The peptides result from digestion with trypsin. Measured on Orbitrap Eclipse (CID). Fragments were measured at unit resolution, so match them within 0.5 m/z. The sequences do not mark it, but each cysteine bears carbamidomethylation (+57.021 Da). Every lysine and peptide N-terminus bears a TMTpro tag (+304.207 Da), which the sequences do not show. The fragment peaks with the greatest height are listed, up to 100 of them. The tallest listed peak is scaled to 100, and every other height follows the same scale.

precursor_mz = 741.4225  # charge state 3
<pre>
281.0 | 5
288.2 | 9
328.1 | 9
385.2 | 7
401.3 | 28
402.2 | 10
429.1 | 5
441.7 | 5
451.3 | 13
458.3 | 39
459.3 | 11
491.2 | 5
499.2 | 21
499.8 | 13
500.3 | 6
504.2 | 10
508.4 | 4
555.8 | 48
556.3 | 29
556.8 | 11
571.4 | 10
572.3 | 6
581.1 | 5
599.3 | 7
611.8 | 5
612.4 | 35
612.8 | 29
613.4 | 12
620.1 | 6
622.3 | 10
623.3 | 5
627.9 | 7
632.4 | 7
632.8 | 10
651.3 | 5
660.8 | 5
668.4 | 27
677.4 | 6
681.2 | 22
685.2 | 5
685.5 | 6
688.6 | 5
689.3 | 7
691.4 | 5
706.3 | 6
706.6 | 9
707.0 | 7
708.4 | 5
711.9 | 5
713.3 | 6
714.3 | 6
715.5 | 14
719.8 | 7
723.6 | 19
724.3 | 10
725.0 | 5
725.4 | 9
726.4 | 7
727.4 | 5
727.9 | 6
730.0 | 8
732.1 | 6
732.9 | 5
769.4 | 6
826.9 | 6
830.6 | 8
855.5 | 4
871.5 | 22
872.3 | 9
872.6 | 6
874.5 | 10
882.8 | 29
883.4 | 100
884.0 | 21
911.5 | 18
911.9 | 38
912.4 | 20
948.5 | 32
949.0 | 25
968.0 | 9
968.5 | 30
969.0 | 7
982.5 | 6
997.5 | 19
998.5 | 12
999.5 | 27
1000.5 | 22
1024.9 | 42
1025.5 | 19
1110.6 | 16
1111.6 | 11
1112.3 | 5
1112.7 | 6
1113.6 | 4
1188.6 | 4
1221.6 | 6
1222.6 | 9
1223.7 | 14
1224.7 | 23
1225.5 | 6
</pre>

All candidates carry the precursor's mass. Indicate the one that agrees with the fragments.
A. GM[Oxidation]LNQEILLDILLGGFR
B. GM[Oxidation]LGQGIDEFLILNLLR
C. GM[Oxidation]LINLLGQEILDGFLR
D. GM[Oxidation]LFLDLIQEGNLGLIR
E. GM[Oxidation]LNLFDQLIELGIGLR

D: GM[Oxidation]LFLDLIQEGNLGLIR. In terms of matched b and y ions, the counts are 1 for A, 7 for B, 2 for C, 19 for D and 7 for E.

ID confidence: almost certain
Fragment annotation: 288.2 [y2] | 401.3 [y3] | 402.2 [y3 13C] | 458.3 [y4] | 459.3 [y4 13C] | 555.8 [b7²⁺] | 571.4 [y5] | 612.4 [b8²⁺] | 622.3 [b3] | 623.3 [b3 13C] | 668.4 [y6-NH3] | 685.5 [y6] | 769.4 [b4] | 871.5 [y8] | 872.3 [y8 13C] | 883.4 [b13²⁺] | 911.9 [b14²⁺] | 968.0 [b15²⁺] | 997.5 [b6] | 998.5 [b6 13C] | 999.5 [y9] | 1000.5 [y9 13C] | 1024.9 [b16²⁺] | 1110.6 [b7] | 1111.6 [b7 13C] | 1223.7 [b8]